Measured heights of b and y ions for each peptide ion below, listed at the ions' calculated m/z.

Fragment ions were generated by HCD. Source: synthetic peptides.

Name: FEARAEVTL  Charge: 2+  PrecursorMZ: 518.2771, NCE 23
(132.102 39%) y1
(233.150 63%) y2
(277.118 12%) b2
(332.218 3%) y3
(352.672 3%) b6++
(402.206 12%) b7++
(452.730 34%) b8++
(461.261 3%) y4
(504.257 2%) b4
(575.294 3%) b5
(688.399 2%) y6
(704.336 22%) b6
(759.436 22%) y7
(803.405 100%) b7
(888.479 6%) y8
(904.452 49%) b8

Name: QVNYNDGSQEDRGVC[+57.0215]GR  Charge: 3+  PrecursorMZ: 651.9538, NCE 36
(175.119 4%) y1
(228.134 6%) b2
(232.140 3%) y2
(342.177 3%) b3
(352.685 22%) y6++
(392.171 7%) y3
(410.198 13%) y7++
(474.719 3%) y8++
(491.239 1%) y4
(538.749 4%) y9++
(548.261 12%) y5
(582.265 6%) y10++
(610.775 100%) y11++
(668.289 27%) y12++
(704.362 5%) y6
(725.310 39%) y13++
(806.842 29%) y14++
(863.864 56%) y15++
(913.398 7%) y16++

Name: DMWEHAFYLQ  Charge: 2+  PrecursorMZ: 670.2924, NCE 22
(147.076 97%) y1
(247.075 3%) b2
(260.160 46%) y2
(423.224 15%) y3
(433.154 2%) b3
(540.716 9%) b8++
(547.259 8%) y8++
(570.292 2%) y4
(597.258 9%) b9++
(699.255 4%) b5
(770.293 12%) b6
(778.388 2%) y6
(907.431 4%) y7
(917.361 40%) b7
(1080.424 82%) b8
(1093.510 9%) y8
(1193.508 100%) b9

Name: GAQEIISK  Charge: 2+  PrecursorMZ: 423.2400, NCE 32
(129.066 52%) b2
(147.113 25%) y1
(230.660 1%) y4++
(234.145 100%) y2
(257.124 9%) b3
(347.229 55%) y3
(359.211 3%) y6++
(386.167 7%) b4
(460.313 29%) y4
(499.251 2%) b5
(589.356 44%) y5
(717.414 29%) y6

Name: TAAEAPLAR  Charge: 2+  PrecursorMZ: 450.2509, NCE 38
(173.092 96%) b2
(175.119 82%) y1
(228.650 19%) y4++
(244.129 18%) b3
(246.156 10%) y2
(264.169 4%) y5++
(359.240 7%) y3
(456.293 81%) y4
(527.330 92%) y5
(656.373 59%) y6
(727.410 100%) y7
(798.447 13%) y8

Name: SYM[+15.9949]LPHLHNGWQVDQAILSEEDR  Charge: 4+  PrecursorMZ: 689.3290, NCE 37
(175.119 49%) y1
(251.103 11%) b2
(290.146 16%) y2
(398.138 25%) b3
(419.188 21%) y3
(548.231 19%) y4
(583.774 6%) b10++
(635.263 92%) y5
(676.814 13%) b11++
(740.843 33%) b12++
(748.347 100%) y6
(790.377 6%) b13++
(847.891 15%) b14++
(858.418 4%) b7
(861.431 28%) y7
(911.920 6%) b15++
(932.468 15%) y8
(947.439 5%) b16++
(1166.541 5%) b10
(1168.560 5%) b20++

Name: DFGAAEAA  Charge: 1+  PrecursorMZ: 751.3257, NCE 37
(161.092 13%) y2
(263.103 28%) b2
(320.124 100%) b3
(361.172 4%) y4
(391.161 51%) b4
(462.198 29%) b5
(591.241 14%) b6
(662.278 6%) b7

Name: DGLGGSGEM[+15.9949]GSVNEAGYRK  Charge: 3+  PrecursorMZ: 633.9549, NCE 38
(147.113 4%) y1
(173.056 25%) b2
(262.153 1%) y4++
(286.140 19%) b3
(297.672 2%) y5++
(303.214 12%) y2
(343.161 5%) b4
(419.214 4%) y7++
(468.749 2%) y8++
(487.215 2%) b6
(512.265 5%) y9++
(523.299 51%) y4
(540.775 10%) y10++
(594.336 73%) y5
(614.293 17%) y11++
(678.814 4%) y12++
(707.325 10%) y13++
(723.378 34%) y6
(750.841 5%) y14++
(779.352 7%) y15++
(807.862 20%) y16++
(837.421 100%) y7
(936.490 44%) y8
(1023.522 31%) y9
(1080.543 95%) y10
(1227.579 13%) y11
(1356.621 1%) y12

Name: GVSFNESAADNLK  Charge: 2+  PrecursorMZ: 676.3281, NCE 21
(147.113 12%) y1
(157.097 26%) b2
(244.129 26%) b3
(260.197 7%) y2
(374.240 10%) y3
(391.198 7%) b4
(481.233 12%) y9++
(489.267 21%) y4
(505.241 10%) b5
(554.767 26%) y10++
(560.304 31%) y5
(598.283 100%) y11++
(631.341 33%) y6
(634.283 12%) b6
(647.817 2%) y12++
(718.373 74%) y7
(721.315 5%) b7
(792.352 5%) b8
(847.416 33%) y8
(863.389 2%) b9
(961.458 55%) y9
(978.416 2%) b10
(1108.527 17%) y10
(1195.559 29%) y11
(1205.543 2%) b12

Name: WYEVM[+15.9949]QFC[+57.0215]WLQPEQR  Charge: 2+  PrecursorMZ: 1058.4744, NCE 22
(175.119 5%) y1
(303.178 4%) y2
(350.150 3%) b2
(479.193 9%) b3
(529.273 100%) y4
(578.261 6%) b4
(657.331 28%) y5
(725.296 4%) b5
(770.416 12%) y6
(819.382 2%) y12++
(853.355 5%) b6
(883.903 6%) y13++
(956.495 11%) y7
(965.435 1%) y14++
(1000.423 7%) b7
(1116.526 15%) y8
(1160.454 5%) b8
(1263.594 11%) y9
(1346.533 5%) b9
(1391.652 8%) y10
(1459.617 12%) b10
(1538.688 11%) y11
(1587.676 31%) b11
(1637.756 4%) y12
(1766.799 3%) y13

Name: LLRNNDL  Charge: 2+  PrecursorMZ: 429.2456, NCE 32
(132.102 47%) y1
(227.175 9%) b2
(247.129 8%) y2
(306.185 4%) b5++
(363.698 10%) b6++
(383.277 12%) b3
(497.319 12%) b4
(611.362 41%) b5
(631.316 64%) y5
(726.389 100%) b6
(744.400 60%) y6